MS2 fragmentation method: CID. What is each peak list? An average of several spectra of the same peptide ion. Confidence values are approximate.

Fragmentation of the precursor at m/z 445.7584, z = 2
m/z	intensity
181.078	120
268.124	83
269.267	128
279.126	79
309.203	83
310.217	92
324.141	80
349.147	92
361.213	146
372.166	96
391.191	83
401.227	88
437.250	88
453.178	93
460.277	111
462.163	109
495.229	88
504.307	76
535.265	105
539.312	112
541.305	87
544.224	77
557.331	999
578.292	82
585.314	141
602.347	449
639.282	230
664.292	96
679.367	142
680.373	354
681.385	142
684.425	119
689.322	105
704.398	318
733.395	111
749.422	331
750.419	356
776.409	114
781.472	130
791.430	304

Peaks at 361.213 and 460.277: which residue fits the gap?
The separation is 99.064, consistent with valine (V) at residue mass 99.068.

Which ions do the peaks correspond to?
y3 +VSR at 361.213; y4 +V at 460.277; y5 +P at 557.331; y6 +F at 704.398; y7 +S at 791.430

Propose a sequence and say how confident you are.
VSFPVVSR
Probability correct: 0.99
Could also be: none in contention